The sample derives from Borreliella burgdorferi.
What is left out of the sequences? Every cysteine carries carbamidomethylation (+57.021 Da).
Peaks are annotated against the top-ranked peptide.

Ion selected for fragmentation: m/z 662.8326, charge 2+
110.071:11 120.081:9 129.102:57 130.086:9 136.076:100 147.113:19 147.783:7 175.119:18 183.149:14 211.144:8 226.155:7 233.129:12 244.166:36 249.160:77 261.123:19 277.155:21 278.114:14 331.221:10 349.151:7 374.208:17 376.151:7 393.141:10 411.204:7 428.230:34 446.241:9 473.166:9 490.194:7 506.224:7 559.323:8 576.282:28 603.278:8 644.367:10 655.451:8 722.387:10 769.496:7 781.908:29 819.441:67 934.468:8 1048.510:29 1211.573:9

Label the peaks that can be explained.
y1-H2O 129.10, y1-NH3 130.09, imm(Y) 136.08, y1 147.11, y2-H2O 226.16, PY-CO internal 233.13, y2 244.17, a2 249.16, PY internal 261.12, b2 277.16, YN internal 278.11, PYL internal 374.21, DPY internal 376.15, YND internal 393.14, y3-H2O 428.23, y3 446.24, YNDP internal 490.19, b4 506.22, y4 559.32, PYLW(+15.99) internal 576.28, b5 603.28, y5 722.39, y6 819.44, y7 934.47, y8 1048.51, y9 1211.57

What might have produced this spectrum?
LYNDPYLW(+15.99)PK - 0.99